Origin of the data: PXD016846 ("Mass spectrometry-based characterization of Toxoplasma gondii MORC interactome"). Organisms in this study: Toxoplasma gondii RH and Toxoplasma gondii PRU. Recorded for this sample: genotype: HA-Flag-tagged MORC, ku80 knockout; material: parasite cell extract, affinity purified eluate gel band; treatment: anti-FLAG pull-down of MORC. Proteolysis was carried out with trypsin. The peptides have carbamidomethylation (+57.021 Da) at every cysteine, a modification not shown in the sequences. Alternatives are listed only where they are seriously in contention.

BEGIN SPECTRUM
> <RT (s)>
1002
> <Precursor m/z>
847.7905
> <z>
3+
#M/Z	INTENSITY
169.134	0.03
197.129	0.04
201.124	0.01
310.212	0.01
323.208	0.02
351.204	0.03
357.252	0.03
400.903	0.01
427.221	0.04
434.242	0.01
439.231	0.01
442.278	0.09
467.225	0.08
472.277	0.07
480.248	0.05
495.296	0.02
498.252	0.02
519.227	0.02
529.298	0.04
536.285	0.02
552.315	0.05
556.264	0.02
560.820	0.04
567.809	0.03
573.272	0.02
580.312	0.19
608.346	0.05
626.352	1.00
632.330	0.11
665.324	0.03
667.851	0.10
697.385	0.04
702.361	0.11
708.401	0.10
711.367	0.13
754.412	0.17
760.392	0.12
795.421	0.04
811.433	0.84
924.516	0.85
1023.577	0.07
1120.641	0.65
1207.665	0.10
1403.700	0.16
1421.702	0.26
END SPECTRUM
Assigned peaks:
| m/z | ion |
|---|---|
| 472.28 | y_4 |
| 529.30 | y_5 +G |
| 626.35 | y_6 +P |
| 697.39 | y_7 +A |
| 754.41 | y_8 +G |
| 811.43 | y_9 +G |
| 924.52 | y_10 +L |
| 1023.58 | y_11 +V |
| 1120.64 | y_12 +P |
| 560.82 | y_12++ |
| 1207.67 | y_13 +S |
| 201.12 | b_2 +LS |
| 467.23 | b_4 +EH |
| 580.31 | b_5 +L |
| 708.40 | b_6 +K |
| 567.81 | b_10++ |
| 632.33 | b_11++ +E |
| 667.85 | b_12++ +A |
| 1421.70 | b_13 +S |
| 711.37 | b_13++ |
| 608.35 | y_6-H2O |
| 552.32 | y_12-NH3++ |
| 760.39 | y_16-NH3++ |
| 1403.70 | b_13-H2O |
| 702.36 | b_13-H2O++ |
| 439.23 | a_4 |
| 169.13 | int. PV-CO |
| 197.13 | int. PV |
| 310.21 | int. PVL |
| 351.20 | int. PGPV |
| 427.22 | int. PSLE |
| 480.25 | int. PGPVE |
| 495.30 | int. PVLGGA |
| 556.26 | int. PSLEE |
First choice: LSEHLKPSLEEASPVLGGAPGPVEK
Confidence: secure
Chemical formula: C113H185N29O37
Calculated monoisotopic mass: 2540.3486 Da